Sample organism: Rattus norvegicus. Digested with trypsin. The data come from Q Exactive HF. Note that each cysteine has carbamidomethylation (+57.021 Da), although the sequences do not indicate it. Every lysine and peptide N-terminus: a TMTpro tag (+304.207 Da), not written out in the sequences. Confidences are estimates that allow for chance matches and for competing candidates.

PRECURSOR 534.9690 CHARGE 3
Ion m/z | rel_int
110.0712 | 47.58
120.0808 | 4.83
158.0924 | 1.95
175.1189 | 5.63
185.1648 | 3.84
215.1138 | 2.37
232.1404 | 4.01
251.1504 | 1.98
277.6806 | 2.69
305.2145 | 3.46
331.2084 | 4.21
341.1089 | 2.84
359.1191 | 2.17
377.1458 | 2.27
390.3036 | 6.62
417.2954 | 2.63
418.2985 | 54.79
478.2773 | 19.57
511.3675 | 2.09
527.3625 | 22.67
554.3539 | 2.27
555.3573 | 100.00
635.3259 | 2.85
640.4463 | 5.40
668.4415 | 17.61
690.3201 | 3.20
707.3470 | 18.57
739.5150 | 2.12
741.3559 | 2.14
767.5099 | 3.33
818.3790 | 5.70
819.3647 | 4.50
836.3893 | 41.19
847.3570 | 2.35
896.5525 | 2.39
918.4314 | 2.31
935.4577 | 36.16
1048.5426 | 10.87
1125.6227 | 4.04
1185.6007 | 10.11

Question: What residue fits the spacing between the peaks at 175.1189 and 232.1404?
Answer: Gap: 57.0215 | Match: glycine (G) | Residue mass: 57.0215

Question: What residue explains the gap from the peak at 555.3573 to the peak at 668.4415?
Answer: The observed gap, 113.0842, agrees with the residue mass of leucine or isoleucine (L/I), 113.0841.

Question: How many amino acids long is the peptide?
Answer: Number of residues: 11.

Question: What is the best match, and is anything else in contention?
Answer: {"LHLVENDFVGR": "99%"}

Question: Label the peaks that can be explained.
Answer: [(110.0712, "immonium H"), (120.0808, "immonium F"), (158.0924, "y1-NH3"), (175.1189, "y1"), (215.1138, "y2-NH3"), (232.1404, "y2"), (251.1504, "internal-HL"), (305.2145, "tag ion"), (331.2084, "y3"), (341.1089, "internal-END-H2O"), (359.1191, "internal-END"), (377.1458, "internal-NDF"), (390.3036, "a1"), (418.2985, "b1"), (478.2773, "y4"), (527.3625, "a2"), (555.3573, "b2"), (640.4463, "a3"), (668.4415, "b3"), (690.3201, "y6-NH3"), (707.3470, "y6"), (739.5150, "a4"), (767.5099, "b4"), (818.3790, "y7-H2O"), (819.3647, "y7-NH3"), (836.3893, "y7"), (896.5525, "b5"), (918.4314, "y8-NH3"), (935.4577, "y8"), (1048.5426, "y9"), (1125.6227, "b7"), (1185.6007, "y10")]

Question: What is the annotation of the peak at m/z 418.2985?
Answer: The m/z 418.2985 peak is b1, meaning the first residue (L), charge 1+.

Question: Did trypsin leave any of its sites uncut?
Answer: No site was missed.

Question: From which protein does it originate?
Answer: Plakophilin-2 (Pkp2, F1M7L9), residues 90 to 100.

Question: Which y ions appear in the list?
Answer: y1, y2, y3, y4, y6, y7, y8, y9 and y10.